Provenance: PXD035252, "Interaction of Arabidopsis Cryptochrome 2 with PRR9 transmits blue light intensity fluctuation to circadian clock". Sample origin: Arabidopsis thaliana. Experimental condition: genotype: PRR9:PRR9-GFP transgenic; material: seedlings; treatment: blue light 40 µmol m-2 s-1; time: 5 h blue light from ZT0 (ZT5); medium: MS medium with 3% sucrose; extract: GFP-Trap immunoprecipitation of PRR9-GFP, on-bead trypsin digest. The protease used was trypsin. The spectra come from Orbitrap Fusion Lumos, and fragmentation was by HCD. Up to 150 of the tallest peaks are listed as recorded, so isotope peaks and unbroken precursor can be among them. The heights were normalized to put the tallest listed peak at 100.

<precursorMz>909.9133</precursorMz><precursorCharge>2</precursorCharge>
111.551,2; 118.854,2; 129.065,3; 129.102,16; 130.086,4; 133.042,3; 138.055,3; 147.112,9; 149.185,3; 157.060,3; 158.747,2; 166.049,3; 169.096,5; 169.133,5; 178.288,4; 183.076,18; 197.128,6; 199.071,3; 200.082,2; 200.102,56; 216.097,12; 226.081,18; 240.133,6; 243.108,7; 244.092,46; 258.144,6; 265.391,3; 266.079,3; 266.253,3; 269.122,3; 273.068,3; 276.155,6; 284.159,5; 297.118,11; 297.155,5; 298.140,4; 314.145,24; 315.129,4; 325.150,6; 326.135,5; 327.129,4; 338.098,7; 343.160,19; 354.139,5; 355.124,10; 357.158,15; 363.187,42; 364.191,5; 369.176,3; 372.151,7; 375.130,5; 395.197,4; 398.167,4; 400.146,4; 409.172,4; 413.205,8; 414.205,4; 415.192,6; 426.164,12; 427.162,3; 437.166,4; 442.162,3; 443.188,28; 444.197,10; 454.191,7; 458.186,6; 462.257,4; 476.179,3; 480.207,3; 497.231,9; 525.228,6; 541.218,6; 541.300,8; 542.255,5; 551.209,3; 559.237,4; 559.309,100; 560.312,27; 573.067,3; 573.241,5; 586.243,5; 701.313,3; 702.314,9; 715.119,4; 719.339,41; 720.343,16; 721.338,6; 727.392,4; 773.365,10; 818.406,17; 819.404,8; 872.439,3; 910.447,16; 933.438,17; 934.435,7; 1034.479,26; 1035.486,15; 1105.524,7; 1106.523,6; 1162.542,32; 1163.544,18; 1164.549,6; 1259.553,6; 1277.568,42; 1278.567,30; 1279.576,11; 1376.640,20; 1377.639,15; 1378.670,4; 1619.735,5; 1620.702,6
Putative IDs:
1) AQNEVDGATDVC(cam)PVSEK (0.99)
Modified residues: carbamidomethylation on C12; Mass error: +1.0 ppm; Intensity explained: 80%; Cleavages seen: 15 of 16; Precursor neutral mass: 1817.812 Da
Labelled peaks: y(5) = 559.309; b(2) = 200.102; int. NE = 244.092; y(12) = 1277.568; y(3) = 363.187; y(6) = 719.339; y(11) = 1162.542; y(12) iso1 = 1278.567; b(4) = 443.188; y(5) iso1 = 560.312; y(9) = 1034.479; b(3) = 314.145; y(13) = 1376.640; int. NEV = 343.160; int. NE-H2O = 226.081; b(2)-NH3 = 183.076; y(11) iso1 = 1163.544; y(8) = 933.438; y(7) = 818.406; y(6) iso1 = 720.343; y(1)-H2O = 129.102; y(9) iso1 = 1035.486; y(13) iso1 = 1377.639; int. VC(cam)P = 357.158; b(4)-NH3 = 426.164; int. NE-CO = 216.097; y(12) iso2 = 1279.576; b(3)-NH3 = 297.118; y(1) = 147.112; y(6)-NH3 = 702.314; y(7) iso1 = 819.404; int. PVSE = 413.205; y(5)-H2O = 541.300; y(10) = 1105.524; int. QN = 243.108; y(8) iso1 = 934.435; int. QNE = 372.151; y(2)-H2O = 258.144; y(12)-H2O = 1259.553; y(2) = 276.155; int. NEV-H2O = 325.150; y(10) iso1 = 1106.523; a(4) = 415.192; y(11) iso2 = 1164.549; int. PV = 197.128; int. NEVD = 458.186; b(5)-NH3 = 525.228; int. PVS = 284.159; y(3) iso1 = 364.191; b(5) = 542.255; int. DVC(cam) = 375.130; int. QNE-H2O = 354.139; int. PV-CO = 169.133; y(15) = 1619.735; y(1)-NH3 = 130.086; int. PVSE iso1 = 414.205; y(4) = 462.257; int. TDVC(cam) = 476.179; int. GA = 129.065; imm C(cam) = 133.042